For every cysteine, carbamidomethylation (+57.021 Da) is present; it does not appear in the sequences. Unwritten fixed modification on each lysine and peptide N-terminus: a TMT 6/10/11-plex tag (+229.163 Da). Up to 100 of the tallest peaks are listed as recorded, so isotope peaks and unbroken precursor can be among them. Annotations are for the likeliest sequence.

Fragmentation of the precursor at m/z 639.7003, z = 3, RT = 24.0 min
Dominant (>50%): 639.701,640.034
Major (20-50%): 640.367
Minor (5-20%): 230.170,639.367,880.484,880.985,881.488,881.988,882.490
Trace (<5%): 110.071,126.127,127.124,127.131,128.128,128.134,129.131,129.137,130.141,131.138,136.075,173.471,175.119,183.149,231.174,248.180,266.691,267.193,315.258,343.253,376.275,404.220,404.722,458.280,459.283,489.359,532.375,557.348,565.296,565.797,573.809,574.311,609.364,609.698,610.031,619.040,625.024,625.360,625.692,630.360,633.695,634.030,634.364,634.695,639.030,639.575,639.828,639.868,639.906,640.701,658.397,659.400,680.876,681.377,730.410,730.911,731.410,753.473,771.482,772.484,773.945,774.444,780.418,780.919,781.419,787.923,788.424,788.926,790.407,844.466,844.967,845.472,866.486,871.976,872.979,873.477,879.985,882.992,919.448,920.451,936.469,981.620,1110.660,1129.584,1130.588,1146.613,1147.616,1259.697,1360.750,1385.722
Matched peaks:
376.275	y1
532.375	y2
266.691	y2++
404.220	y4++
936.469	y5
1146.613	y7
573.809	y7++
1259.697	y8
1360.750	y9
680.876	y9++
730.410	y10++
787.923	y11++
343.253	b1
458.280	b2
557.348	b3
658.397	b4
771.482	b5
981.620	b7
1110.660	b8
1385.722	b10
790.407	y4-NH3
919.448	y5-NH3
1129.584	y7-NH3
565.296	y7-NH3++
753.473	b5-H2O
315.258	a1
633.695	prec-H2O+++
634.030	prec-NH3+++
639.701	prec+++
230.170	intact tag
126.127	reporter
127.124	reporter
127.131	reporter
128.128	reporter
128.134	reporter
129.131	reporter
129.137	reporter
130.141	reporter
131.138	reporter
231.174	intact tag isotope
267.193	y2++ isotope
404.722	y4++ isotope
459.283	b2 isotope
565.797	y7-NH3++ isotope
574.311	y7++ isotope
634.364	prec-NH3+++ isotope
634.695	prec-NH3+++ 2nd isotope
659.400	b4 isotope
681.377	y9++ isotope
730.911	y10++ isotope
731.410	y10++ 2nd isotope
772.484	b5 isotope
788.424	y11++ isotope
788.926	y11++ 2nd isotope
920.451	y5-NH3 isotope
1130.588	y7-NH3 isotope
1147.616	y7 isotope
Likeliest peptide: IDVTLPIECDRK (99%)
Modifications: only the fixed ones
Elemental formula: C78[13C]8H147N19[15N]2O25S
Monoisotopic mass: 1916.0807 Da
Precursor mass error: -0.8 ppm
Explained intensity: 49%
Cleavages seen: 9 of 11
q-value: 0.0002
From protein: peptidylprolyl isomerase (CTHT_0048110, G0SAX2)
Protein positions: 26-37
Neutral mass: 1916.079 Da
Order not shown by the fragments: P6-I7, C9-D10

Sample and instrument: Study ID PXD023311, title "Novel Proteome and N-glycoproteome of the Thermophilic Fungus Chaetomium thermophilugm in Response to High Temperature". Organism: Thermochaetoides thermophila. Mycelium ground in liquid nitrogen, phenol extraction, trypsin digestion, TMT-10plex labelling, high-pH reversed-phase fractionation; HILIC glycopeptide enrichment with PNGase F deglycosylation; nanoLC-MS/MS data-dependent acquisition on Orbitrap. Experimental condition: strain: CGMCC 3.17990; material: mycelium; medium: CCM medium; time: 3 days growth; temperature: 30, 50 and 55 °C mixed in one TMT set; fraction: 3. Peptides were produced with trypsin as the protease. Instrument: Q Exactive Plus, HCD.